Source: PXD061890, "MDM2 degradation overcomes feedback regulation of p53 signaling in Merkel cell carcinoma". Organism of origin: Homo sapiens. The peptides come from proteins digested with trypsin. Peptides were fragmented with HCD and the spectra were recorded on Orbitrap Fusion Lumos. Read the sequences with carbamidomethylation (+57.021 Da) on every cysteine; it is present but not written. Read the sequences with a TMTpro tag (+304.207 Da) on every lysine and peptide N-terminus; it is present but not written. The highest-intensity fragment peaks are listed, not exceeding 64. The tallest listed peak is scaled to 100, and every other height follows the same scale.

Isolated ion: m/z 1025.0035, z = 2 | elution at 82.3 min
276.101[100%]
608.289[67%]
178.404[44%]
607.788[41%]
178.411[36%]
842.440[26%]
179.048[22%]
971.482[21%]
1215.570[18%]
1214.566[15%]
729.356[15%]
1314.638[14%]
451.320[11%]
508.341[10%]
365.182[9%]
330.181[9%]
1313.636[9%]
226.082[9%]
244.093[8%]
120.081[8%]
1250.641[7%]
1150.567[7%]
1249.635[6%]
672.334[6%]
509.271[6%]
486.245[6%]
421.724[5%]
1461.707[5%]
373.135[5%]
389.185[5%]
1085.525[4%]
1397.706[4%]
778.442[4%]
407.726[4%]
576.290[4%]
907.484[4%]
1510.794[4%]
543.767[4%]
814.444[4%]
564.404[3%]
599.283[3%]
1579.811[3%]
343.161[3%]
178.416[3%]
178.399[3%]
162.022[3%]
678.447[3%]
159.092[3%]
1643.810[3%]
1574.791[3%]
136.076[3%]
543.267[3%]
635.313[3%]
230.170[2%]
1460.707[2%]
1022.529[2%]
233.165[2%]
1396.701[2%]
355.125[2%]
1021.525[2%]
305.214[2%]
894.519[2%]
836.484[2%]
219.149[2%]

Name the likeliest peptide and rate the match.
GM[+15.9949]YGIENEVFLSLPC
Estimated confidence: 99%

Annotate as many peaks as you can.
immonium F at 120.081, immonium Y at 136.076, y1+ at 179.048, y2+ at 276.101, cleaved tag at 305.214, int(NEV) at 343.161, int(ENE-H2O) at 355.125, int(ENE) at 373.135, y3+ at 389.185, b2+ at 509.271, b3+ at 672.334, b4+ at 729.356, b5-CH4SO+ at 778.442, a5+ at 814.444, b5+ at 842.440, b6-CH4SO+ at 907.484, b6+ at 971.482, b7-CH4SO+ at 1021.525, b7-CH4SO+ iso1 at 1022.529, b7+ at 1085.525, b8-CH4SO+ at 1150.567, b8+ at 1214.566, b8+ iso1 at 1215.570, b9-CH4SO+ at 1249.635, b9-CH4SO+ iso1 at 1250.641, b9+ at 1313.636, b9+ iso1 at 1314.638, b10-CH4SO+ at 1396.701, b10+ at 1460.707

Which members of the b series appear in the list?
b2, b3, b4, b5, b6, b7, b8, b9 and b10.

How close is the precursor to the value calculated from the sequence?
Error +0.2 ppm vs. calculated m/z 1025.0032.